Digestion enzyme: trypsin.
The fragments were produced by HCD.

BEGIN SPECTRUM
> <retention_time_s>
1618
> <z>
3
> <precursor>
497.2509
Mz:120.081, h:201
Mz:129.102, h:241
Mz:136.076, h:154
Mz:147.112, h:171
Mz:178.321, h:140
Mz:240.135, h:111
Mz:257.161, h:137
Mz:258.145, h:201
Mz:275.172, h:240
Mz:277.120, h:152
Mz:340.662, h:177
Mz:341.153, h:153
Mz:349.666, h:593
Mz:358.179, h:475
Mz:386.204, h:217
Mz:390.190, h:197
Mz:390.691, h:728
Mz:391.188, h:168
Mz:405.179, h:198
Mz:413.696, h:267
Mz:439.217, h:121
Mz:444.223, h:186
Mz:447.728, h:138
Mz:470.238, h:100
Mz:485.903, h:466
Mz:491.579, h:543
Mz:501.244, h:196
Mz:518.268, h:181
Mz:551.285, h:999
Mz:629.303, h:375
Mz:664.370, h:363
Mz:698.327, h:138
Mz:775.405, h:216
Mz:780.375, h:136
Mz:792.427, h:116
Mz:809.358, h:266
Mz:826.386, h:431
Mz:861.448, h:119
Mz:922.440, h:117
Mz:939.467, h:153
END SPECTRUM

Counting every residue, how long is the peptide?
The peptide is 13 residues long.

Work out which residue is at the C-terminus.
Lysine (K)

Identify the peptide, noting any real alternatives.
1. ARTDGQS(-h2o)QIFEQK, 90%

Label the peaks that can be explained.
551.285 is y4; 349.666 is b7++; 491.579 is precursor-NH3+++; 826.386 is b8; 629.303 is b6; 664.370 is y5; 413.696 is b8++; 809.358 is b8-NH3; 129.102 is y1-H2O; 275.172 is y2; 386.204 is y3-H2O; 775.405 is y6-NH3; 120.081 is imm F; 258.145 is y2-NH3; 405.179 is b8-NH3++; 501.244 is b5; 444.223 is b4; 340.662 is b7-H2O++; 147.112 is y1; 939.467 is b9; 341.153 is b7-NH3++; 277.120 is int. FE; 698.327 is b7; 257.161 is y2-H2O; 861.448 is y7; 922.440 is b9-NH3; 792.427 is y6; 470.238 is b9++

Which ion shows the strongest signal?
m/z 551.285 is y4: the last 4 residues (FEQK), charge 1+.

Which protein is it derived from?
PapD-like protein (FGENESH: predicted gene_14.173, A0A0K3CPZ4, Rhodotorula toruloides), residues 114 to 126.

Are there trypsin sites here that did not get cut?
missed=1; after R2.